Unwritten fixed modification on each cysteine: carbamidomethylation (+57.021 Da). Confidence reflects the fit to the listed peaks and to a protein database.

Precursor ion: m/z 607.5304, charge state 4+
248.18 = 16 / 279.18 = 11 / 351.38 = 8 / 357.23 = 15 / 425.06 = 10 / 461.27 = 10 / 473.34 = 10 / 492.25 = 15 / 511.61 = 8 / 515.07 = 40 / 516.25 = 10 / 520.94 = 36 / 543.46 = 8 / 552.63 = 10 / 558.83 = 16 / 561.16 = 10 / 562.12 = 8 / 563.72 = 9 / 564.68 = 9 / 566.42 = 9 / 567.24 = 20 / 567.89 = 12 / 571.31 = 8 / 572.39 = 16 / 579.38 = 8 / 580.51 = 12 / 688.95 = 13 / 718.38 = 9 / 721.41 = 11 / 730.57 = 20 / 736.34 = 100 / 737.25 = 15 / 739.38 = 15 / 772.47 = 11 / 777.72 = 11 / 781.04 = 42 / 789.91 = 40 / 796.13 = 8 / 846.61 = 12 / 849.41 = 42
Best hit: KNDGVKESSESTNTTIEDEDTK
How sure: high, 90%
Mods: none
Molecular formula: C96H159N27O46
Calculated mass: 2426.0933 Da
Intensity explained: 52%
Bond coverage: 7 of 21
Precursor neutral mass: 2426.092 Da
Assignments: 248.18: y2; 473.34: b9++; 492.25: y4; 572.39: b11-H2O++; 688.95: b13++; 718.38: y6-H2O; 730.57: b14-H2O++; 736.34: y6; 737.25: y6 13C; 739.38: b14++; 781.04: b15-H2O++; 789.91: b15++; 846.61: b16++; 849.41: y7

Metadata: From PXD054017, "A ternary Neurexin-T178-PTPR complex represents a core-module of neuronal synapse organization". Species listed for the study: Mus musculus and Rattus norvegicus. Experimental condition: material: brain membrane fraction; treatment: affinity purification with anti-NRX1A; method: Orbitrap Elite, CID top10. Proteolysis: trypsin. The fragment scans are low resolution (about ±0.5 m/z).